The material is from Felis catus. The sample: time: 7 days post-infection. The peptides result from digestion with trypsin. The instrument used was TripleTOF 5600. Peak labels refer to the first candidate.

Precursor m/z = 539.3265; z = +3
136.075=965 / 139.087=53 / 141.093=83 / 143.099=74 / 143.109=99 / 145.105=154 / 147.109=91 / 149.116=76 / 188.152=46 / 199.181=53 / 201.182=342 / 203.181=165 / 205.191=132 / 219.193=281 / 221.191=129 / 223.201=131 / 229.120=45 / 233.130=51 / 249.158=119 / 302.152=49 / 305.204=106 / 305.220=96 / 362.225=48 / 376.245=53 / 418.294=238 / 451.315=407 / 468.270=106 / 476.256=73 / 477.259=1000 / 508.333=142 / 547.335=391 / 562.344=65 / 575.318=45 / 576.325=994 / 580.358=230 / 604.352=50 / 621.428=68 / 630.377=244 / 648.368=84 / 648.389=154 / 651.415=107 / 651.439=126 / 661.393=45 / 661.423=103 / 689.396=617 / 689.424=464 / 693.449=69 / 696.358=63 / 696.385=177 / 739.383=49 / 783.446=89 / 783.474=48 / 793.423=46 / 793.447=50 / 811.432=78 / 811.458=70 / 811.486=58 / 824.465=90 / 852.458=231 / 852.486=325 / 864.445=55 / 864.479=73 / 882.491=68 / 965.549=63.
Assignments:
451.315,y1
651.439,y3
477.259,b2
576.325,b3
689.424,b4
852.486,b5
965.549,b6
136.075,immonium Y
Leading candidate: (itraq8)-GDVIYILSK(itraq8) 90%
Modified residues: an iTRAQ 8-plex tag on the N-terminus and an iTRAQ 8-plex tag on K9; Intensity explained: 40%; Bonds covered: 6 of 8; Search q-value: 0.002; Species: Felis catus; Measured neutral mass: 1614.958 Da